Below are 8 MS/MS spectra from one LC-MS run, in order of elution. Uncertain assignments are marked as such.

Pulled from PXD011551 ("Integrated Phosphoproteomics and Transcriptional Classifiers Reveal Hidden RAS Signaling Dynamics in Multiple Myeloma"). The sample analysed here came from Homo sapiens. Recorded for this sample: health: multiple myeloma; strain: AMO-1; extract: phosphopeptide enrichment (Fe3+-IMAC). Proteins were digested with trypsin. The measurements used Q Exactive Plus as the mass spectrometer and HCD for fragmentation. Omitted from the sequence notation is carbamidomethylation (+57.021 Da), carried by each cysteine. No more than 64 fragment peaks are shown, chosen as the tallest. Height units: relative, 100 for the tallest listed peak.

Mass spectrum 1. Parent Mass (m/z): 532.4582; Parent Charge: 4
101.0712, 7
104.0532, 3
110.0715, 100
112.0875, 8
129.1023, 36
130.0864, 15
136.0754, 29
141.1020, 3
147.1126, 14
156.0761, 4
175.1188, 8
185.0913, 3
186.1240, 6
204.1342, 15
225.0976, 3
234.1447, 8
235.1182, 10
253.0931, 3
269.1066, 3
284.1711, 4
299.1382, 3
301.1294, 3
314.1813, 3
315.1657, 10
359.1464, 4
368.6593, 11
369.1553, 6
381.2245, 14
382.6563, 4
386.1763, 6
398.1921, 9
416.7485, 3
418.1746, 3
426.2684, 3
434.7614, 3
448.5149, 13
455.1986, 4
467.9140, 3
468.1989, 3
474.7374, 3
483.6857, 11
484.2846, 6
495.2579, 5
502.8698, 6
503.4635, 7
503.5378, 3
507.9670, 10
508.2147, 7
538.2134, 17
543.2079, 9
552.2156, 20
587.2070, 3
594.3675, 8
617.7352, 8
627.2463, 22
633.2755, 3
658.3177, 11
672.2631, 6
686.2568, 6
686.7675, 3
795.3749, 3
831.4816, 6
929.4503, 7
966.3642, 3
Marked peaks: [(147.1126, "y1"), (204.1342, "y2"), (495.2579, "y4"), (658.3177, "y5"), (795.3749, "y6"), (398.1921, "y6++"), (633.2755, "y10++"), (468.1989, "y11+++"), (386.1763, "b3"), (129.1023, "y1-H2O"), (130.0864, "y1-NH3"), (186.1240, "y2-H2O"), (314.1813, "y3-H2O"), (315.1657, "y3-NH3"), (369.1553, "b3-NH3"), (455.1986, "b4-H3PO4"), (627.2463, "b6-H3PO4"), (382.6563, "b7-H3PO4++"), (966.3642, "b9-H3PO4"), (483.6857, "b9-H3PO4++"), (552.2156, "b10-H3PO4++"), (617.7352, "b11-H3PO4++"), (686.2568, "b12-H3PO4++"), (507.9670, "precursor-H3PO4++++"), (225.0976, "internal HS"), (253.0931, "internal DH"), (269.1066, "internal HM"), (301.1294, "internal HY"), (101.0712, "imm(Q)"), (104.0532, "imm(M)"), (110.0715, "imm(H)"), (112.0875, "imm(R-NH3)"), (136.0754, "imm(Y)"), (508.2147, "precursor-H3PO4++++ iso1")]
Top hit: RNDS[+79.9663]GDHSDHMHYYQGK
Confidence: 99%
Mods: phosphorylation on S4 | Formula: C84H120N29O33PS | Calculated mass: 2125.8062 Da | Protein match: RNA-binding protein 6 (RBM6, P78332) | Neutral mass: 2125.804 Da

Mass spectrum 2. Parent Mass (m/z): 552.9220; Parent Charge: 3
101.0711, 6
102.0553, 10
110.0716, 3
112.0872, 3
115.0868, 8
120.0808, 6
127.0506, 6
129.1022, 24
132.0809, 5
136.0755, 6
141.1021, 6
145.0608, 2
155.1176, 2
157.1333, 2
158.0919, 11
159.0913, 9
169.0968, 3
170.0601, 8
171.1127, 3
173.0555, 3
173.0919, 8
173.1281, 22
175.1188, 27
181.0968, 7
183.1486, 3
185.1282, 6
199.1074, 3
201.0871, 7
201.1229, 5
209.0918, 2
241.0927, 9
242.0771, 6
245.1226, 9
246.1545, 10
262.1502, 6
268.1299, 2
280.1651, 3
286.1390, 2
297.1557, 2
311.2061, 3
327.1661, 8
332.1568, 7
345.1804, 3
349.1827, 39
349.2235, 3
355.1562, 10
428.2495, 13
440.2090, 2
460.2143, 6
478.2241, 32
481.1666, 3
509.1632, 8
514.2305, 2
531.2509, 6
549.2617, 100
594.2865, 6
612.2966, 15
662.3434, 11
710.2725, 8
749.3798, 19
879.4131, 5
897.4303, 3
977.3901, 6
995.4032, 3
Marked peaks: [(175.1188, "y1"), (262.1502, "y2"), (349.1827, "y3"), (478.2241, "y4"), (549.2617, "y5"), (662.3434, "y6"), (749.3798, "y7"), (173.0555, "b2"), (710.2725, "b6"), (995.4032, "b9"), (158.0919, "y1-NH3"), (245.1226, "y2-NH3"), (332.1568, "y3-NH3"), (460.2143, "y4-H2O"), (531.2509, "y5-H2O"), (242.0771, "b3-H3PO4"), (355.1562, "b4-H3PO4"), (612.2966, "b6-H3PO4"), (897.4303, "b9-H3PO4"), (977.3901, "b9-H2O"), (145.0608, "a2"), (157.1333, "internal IA-CO"), (171.1127, "internal PT-CO"), (173.0919, "internal AE-CO"), (173.1281, "internal SI-CO"), (181.0968, "internal PT-H2O"), (185.1282, "internal IA"), (199.1074, "internal PT"), (201.0871, "internal AE"), (201.1229, "internal SI"), (268.1299, "internal PTS-H2O"), (286.1390, "internal PTS"), (102.0553, "imm(E)"), (112.0872, "imm(R-NH3)")]
Top hit: GDS[+79.9663]LKEPTSIAESSR
Confidence: 98%
Mods: phosphorylation on S3 | Formula: C64H110N19O30P | Calculated mass: 1655.7404 Da | Protein match: Palmitoyltransferase ZDHHC5 (ZDHHC5, Q9C0B5) | Neutral mass: 1655.744 Da

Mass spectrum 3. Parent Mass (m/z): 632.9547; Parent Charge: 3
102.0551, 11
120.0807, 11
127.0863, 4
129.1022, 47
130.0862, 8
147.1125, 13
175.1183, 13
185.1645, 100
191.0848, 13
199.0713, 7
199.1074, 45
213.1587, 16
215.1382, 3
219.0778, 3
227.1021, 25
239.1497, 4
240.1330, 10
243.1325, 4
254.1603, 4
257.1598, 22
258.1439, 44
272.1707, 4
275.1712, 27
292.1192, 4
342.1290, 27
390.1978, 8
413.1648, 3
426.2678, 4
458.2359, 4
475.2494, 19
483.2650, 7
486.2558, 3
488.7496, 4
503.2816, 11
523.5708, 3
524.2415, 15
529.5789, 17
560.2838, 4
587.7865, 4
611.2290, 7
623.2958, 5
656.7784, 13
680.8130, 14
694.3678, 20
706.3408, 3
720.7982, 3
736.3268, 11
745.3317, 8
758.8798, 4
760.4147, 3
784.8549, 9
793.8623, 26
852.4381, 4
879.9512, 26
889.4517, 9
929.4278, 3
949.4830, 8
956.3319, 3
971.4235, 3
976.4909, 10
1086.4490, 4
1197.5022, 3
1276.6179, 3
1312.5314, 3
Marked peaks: [(147.1125, "y1"), (275.1712, "y2"), (390.1978, "y3"), (503.2816, "y4"), (760.4147, "y6"), (889.4517, "y7"), (976.4909, "y8"), (488.7496, "y8++"), (213.1587, "b2"), (129.1022, "y1-H2O"), (130.0862, "y1-NH3"), (257.1598, "y2-H2O"), (258.1439, "y2-NH3"), (486.2558, "y4-NH3"), (587.7865, "y10-H3PO4++"), (623.2958, "y11-H3PO4++"), (680.8130, "y12-H3PO4++"), (720.7982, "y12-H2O++"), (793.8623, "y14-H3PO4++"), (745.3317, "b13-H2O++"), (185.1645, "a2"), (199.1074, "internal PE-CO"), (227.1021, "internal PE"), (342.1290, "internal PED"), (413.1648, "internal PEDA"), (102.0551, "imm(E)")]
Top hit: VIPEDAS[+79.9663]ESEEKLDQK
Confidence: 99%
Mods: phosphorylation on S7 | Formula: C76H126N19O35P | Calculated mass: 1895.8401 Da | Protein match: Activity-dependent neuroprotector homeobox protein (ADNP, Q9H2P0) | Neutral mass: 1895.842 Da

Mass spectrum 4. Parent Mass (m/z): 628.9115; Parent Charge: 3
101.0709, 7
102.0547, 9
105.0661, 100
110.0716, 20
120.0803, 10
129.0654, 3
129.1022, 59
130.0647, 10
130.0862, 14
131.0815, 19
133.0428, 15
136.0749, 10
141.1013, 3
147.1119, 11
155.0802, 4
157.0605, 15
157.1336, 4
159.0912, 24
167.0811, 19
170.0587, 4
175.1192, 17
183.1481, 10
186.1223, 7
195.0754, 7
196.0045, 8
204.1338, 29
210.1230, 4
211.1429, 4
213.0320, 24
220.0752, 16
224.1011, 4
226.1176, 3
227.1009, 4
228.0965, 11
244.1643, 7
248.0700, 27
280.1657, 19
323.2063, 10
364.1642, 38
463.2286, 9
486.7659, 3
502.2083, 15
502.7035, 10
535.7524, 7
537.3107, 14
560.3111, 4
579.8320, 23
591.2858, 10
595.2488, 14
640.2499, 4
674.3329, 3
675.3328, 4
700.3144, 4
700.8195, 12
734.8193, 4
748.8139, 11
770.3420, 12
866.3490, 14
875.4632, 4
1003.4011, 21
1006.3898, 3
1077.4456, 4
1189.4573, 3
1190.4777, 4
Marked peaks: [(147.1119, "y1"), (204.1338, "y2"), (364.1642, "y3"), (463.2286, "y4"), (591.2858, "y5"), (866.3490, "y7"), (1003.4011, "y8"), (502.2083, "y8++"), (595.2488, "y9++"), (700.3144, "y11++"), (248.0700, "b2"), (129.1022, "y1-H2O"), (130.0862, "y1-NH3"), (186.1223, "y2-H2O"), (734.8193, "y12-H3PO4++"), (770.3420, "y13-H3PO4++"), (220.0752, "a2"), (101.0709, "imm(Q)"), (110.0716, "imm(H)"), (133.0428, "imm(C(cam))"), (159.0912, "imm(W)")]
Top hit: SCAS[+79.9663]PLWHCDQVCGK
Confidence: 99%
Mods: phosphorylation on S4 | Formula: C74H114N23O27PS3 | Calculated mass: 1883.7154 Da | Protein match: NF-X1-type zinc finger protein NFXL1 (NFXL1, Q6ZNB6) | Neutral mass: 1883.713 Da

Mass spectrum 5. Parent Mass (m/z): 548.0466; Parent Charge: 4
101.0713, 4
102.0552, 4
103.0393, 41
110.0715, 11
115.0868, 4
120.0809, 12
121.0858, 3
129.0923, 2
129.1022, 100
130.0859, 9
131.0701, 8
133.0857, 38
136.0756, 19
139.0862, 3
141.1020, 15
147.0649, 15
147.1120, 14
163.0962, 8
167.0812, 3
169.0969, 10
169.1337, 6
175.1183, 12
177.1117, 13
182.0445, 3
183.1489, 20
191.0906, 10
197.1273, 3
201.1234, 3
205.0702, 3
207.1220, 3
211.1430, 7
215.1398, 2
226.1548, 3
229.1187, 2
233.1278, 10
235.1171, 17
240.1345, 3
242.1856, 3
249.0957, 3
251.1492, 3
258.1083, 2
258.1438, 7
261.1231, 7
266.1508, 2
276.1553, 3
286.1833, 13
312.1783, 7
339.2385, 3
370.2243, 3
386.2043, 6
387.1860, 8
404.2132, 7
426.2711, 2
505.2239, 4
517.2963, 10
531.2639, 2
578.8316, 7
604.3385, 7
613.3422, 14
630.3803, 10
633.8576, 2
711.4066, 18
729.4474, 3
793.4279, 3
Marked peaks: [(147.1120, "y1"), (276.1553, "y2"), (404.2132, "y3"), (517.2963, "y4"), (630.3803, "y5"), (729.4474, "y6"), (578.8316, "y10++"), (169.0969, "b2"), (129.1022, "y1-H2O"), (130.0859, "y1-NH3"), (258.1438, "y2-H2O"), (386.2043, "y3-H2O"), (387.1860, "y3-NH3"), (613.3422, "y11-H3PO4++"), (711.4066, "y13-H3PO4++"), (197.1273, "b4-NH3++"), (141.1020, "a2"), (339.2385, "internal PLK"), (101.0713, "imm(Q)"), (102.0552, "imm(E)"), (136.0756, "imm(Y)")]
Top hit: APLKPYPVS[+79.9663]PSDKVLIQEK
Confidence: 98%
Mods: phosphorylation on S9 | Formula: C98H162N23O31P | Calculated mass: 2188.1545 Da | Protein match: Isoleucine--tRNA ligase, cytoplasmic (IARS1, P41252) | Neutral mass: 2188.157 Da

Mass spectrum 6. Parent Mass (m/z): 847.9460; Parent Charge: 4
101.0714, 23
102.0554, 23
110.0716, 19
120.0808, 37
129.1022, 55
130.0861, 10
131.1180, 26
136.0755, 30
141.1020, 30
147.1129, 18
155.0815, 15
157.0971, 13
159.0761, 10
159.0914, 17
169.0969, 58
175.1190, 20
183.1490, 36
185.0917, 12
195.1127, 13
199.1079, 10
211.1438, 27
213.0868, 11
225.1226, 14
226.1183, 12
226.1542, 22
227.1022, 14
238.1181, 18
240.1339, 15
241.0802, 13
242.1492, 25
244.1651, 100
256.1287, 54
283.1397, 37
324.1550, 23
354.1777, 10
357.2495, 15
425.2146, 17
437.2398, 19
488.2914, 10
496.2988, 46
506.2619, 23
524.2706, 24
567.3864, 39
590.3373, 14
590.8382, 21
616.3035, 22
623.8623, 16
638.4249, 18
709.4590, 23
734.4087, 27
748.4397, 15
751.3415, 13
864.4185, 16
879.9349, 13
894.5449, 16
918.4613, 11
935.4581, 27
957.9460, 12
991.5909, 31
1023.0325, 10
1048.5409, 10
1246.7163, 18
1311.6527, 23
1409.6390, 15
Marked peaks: [(147.1129, "y1"), (244.1651, "y2"), (357.2495, "y3"), (567.3864, "y5"), (638.4249, "y6"), (709.4590, "y7"), (894.5449, "y9"), (991.5909, "y10"), (496.2988, "y10++"), (1246.7163, "y13"), (623.8623, "y13++"), (129.1022, "b2++"), (1409.6390, "b13"), (130.0861, "y1-NH3"), (226.1542, "y2-H2O"), (1311.6527, "b13-H3PO4"), (957.9460, "b18-H2O++"), (1023.0325, "b20-H3PO4++"), (238.1181, "internal PAS-H2O"), (240.1339, "internal AAP"), (256.1287, "internal PAS"), (283.1397, "internal PGQ"), (324.1550, "internal PPE"), (354.1777, "internal PGQA"), (425.2146, "internal PGQAA"), (437.2398, "internal PPEL"), (524.2706, "internal PPELS"), (101.0714, "imm(Q)"), (102.0554, "imm(E)")]
Top hit: KKVS[+79.9663]ASAEGVQEDPPELSPIPASPGQAAPLLPK
Confidence: 45%
Next best: KKVSAS[+79.9663]AEGVQEDPPELSPIPASPGQAAPLLPK (prob. 40%); another sequence or form (prob. 15%)
Positional isomers that this scan does not fully resolve.
Protein match: NUAK family SNF1-like kinase 2 (NUAK2, Q9H093) | Neutral mass: 3387.755 Da

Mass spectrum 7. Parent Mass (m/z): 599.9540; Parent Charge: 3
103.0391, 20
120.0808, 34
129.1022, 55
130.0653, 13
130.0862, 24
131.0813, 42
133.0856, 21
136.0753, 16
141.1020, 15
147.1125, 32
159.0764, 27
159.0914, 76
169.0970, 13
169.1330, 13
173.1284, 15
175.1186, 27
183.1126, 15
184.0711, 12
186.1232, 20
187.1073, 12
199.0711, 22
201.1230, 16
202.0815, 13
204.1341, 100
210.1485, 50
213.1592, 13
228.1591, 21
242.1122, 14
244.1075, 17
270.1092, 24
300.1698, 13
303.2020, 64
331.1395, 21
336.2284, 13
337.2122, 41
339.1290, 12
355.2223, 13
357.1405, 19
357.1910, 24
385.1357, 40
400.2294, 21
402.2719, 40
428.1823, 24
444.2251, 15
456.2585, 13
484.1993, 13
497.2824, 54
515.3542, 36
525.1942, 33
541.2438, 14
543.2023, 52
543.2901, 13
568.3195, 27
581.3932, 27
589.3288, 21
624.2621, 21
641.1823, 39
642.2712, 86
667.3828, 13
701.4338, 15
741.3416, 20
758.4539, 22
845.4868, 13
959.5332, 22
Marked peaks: [(147.1125, "y1"), (204.1341, "y2"), (303.2020, "y3"), (402.2719, "y4"), (515.3542, "y5"), (701.4338, "y6"), (758.4539, "y7"), (845.4868, "y8"), (959.5332, "y9"), (159.0764, "b2"), (641.1823, "b6"), (129.1022, "y1-H2O"), (130.0862, "y1-NH3"), (186.1232, "y2-H2O"), (187.1073, "y2-NH3"), (242.1122, "b3-H3PO4"), (357.1405, "b4-H3PO4"), (543.2023, "b6-H3PO4"), (642.2712, "b7-H3PO4"), (741.3416, "b8-H3PO4"), (131.0813, "a2"), (184.0711, "internal NS-H2O"), (202.0815, "internal NS"), (213.1592, "internal LV"), (244.1075, "internal GW"), (300.1698, "internal WL"), (331.1395, "internal SGW"), (357.1910, "internal GWL"), (444.2251, "internal SGWL"), (456.2585, "internal GWLV"), (159.0914, "imm(W)")]
Top hit: SAT[+79.9663]DADVVNSGWLVVGK
Confidence: 75%
Next best: S[+79.9663]ATDADVVNSGWLVVGK (prob. 25%)
Positional isomers that this scan does not fully resolve.
Protein match: Golgi-specific brefeldin A-resistance guanine nucleotide exchange factor 1 (GBF1, Q92538) | Neutral mass: 1796.840 Da

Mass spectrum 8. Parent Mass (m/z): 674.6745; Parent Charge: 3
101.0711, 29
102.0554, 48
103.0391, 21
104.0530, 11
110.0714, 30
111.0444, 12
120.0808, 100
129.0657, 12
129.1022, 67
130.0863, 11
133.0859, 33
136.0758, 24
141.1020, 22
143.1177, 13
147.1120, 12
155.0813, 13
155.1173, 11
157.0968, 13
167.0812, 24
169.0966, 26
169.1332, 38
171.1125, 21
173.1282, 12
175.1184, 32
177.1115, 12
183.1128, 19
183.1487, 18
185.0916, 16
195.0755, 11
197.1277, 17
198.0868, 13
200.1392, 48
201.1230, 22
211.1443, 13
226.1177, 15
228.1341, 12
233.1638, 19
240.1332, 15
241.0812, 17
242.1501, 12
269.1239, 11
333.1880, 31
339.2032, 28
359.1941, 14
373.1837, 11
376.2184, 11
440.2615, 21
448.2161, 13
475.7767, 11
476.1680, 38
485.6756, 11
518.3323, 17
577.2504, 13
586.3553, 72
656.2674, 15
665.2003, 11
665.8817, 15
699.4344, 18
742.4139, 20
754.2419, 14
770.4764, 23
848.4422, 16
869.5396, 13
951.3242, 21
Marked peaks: [(147.1120, "y1"), (376.2184, "y3"), (586.3553, "y5"), (699.4344, "y6"), (770.4764, "y7"), (869.5396, "y8"), (754.2419, "b7"), (129.1022, "y1-H2O"), (130.0863, "y1-NH3"), (359.1941, "y3-NH3"), (518.3323, "y10-H2O++"), (665.2003, "b6-H2O"), (656.2674, "b7-H3PO4"), (951.3242, "b9-H2O"), (101.0711, "imm(Q)"), (102.0554, "imm(E)"), (104.0530, "imm(M)")]
Top hit: MPS[+79.9663]ESAAQSLAVALPLQTK
Confidence: 60%
Next best: MPSES[+79.9663]AAQSLAVALPLQTK (prob. 25%)
Positional isomers that this scan does not fully resolve.
Protein match: Pleiotropic regulator 1 (PLRG1, O43660) | Neutral mass: 2021.002 Da